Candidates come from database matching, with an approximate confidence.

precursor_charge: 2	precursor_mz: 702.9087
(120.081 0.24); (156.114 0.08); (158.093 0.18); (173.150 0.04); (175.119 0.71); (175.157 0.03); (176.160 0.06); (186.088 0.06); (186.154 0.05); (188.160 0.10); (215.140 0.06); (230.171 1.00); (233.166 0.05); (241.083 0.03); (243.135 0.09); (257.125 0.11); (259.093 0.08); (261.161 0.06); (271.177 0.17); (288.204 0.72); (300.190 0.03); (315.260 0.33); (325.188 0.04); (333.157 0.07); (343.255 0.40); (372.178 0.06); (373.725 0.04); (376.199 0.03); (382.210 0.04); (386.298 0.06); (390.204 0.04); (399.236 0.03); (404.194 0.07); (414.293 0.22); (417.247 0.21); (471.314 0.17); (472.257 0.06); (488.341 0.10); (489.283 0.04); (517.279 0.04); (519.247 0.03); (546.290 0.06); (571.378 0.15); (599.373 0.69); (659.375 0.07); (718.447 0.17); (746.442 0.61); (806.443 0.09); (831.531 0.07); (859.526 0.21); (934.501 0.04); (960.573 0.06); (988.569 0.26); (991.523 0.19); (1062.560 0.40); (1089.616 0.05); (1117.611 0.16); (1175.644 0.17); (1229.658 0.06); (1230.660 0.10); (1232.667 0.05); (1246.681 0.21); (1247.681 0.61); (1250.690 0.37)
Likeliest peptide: [+229.1629]-LAGQFLEELR, 99%
Chemical formula: C61[13C]4H106N15[15N]O18 | Calculated monoisotopic mass: 1403.7976 Da | Precursor mass error: +3.8 ppm | Intensity explained: 78% | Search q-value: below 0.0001 | Protein: Myelin-oligodendrocyte glycoprotein (Mog, Q61885) | Residues: 234-243 | Taxon: Mus musculus
Peaks accounted for:
(120.081 0.24) "immonium F"; (156.114 0.08) "?"; (158.093 0.18) "y1-NH3"; (173.150 0.04) "?"; (175.119 0.71) "y1"; (175.157 0.03) "?"; (176.160 0.06) "?"; (186.088 0.06) "int. GQ"; (186.154 0.05) "?"; (188.160 0.10) "?"; (215.140 0.06) "int. LE-CO"; (230.171 1.00) "whole tag"; (233.166 0.05) "int. FL-CO"; (241.083 0.03) "int. EE-H2O"; (243.135 0.09) "int. LE"; (257.125 0.11) "int. AGQ"; (259.093 0.08) "int. EE"; (261.161 0.06) "int. FL"; (271.177 0.17) "y2-NH3"; (288.204 0.72) "y2"; (300.190 0.03) "?"; (315.260 0.33) "a1"; (325.188 0.04) "?"; (333.157 0.07) "int. GQF"; (343.255 0.40) "b1"; (372.178 0.06) "int. LEE"; (373.725 0.04) "?"; (376.199 0.03) "?"; (382.210 0.04) "?"; (386.298 0.06) "a2"; (390.204 0.04) "int. FLE"; (399.236 0.03) "y3-H2O"; (404.194 0.07) "int. AGQF"; (414.293 0.22) "b2"; (417.247 0.21) "y3"; (471.314 0.17) "b3"; (472.257 0.06) "?"; (488.341 0.10) "?"; (489.283 0.04) "?"; (517.279 0.04) "?"; (519.247 0.03) "int. FLEE"; (546.290 0.06) "y4"; (571.378 0.15) "a4"; (599.373 0.69) "b4"; (659.375 0.07) "y5"; (718.447 0.17) "a5"; (746.442 0.61) "b5"; (806.443 0.09) "y6"; (831.531 0.07) "a6"; (859.526 0.21) "b6"; (934.501 0.04) "y7"; (960.573 0.06) "a7"; (988.569 0.26) "b7"; (991.523 0.19) "y8"; (1062.560 0.40) "y9"; (1089.616 0.05) "a8"; (1117.611 0.16) "b8"; (1175.644 0.17) "?"; (1229.658 0.06) "?"; (1230.660 0.10) "?"; (1232.667 0.05) "?"; (1246.681 0.21) "?"; (1247.681 0.61) "?"; (1250.690 0.37) "?"

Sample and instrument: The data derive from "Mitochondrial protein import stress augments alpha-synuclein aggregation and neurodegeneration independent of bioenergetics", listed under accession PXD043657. Biological source: Mus musculus. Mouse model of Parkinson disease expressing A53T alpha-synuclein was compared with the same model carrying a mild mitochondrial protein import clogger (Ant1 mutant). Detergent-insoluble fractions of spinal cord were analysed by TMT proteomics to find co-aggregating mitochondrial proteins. Recorded for this sample: material: spinal cord, Triton X-100 insoluble fraction; extract: 0.5% Triton X-100 insoluble fraction. Digestion: trypsin. Acquisition was done on Orbitrap Fusion Lumos.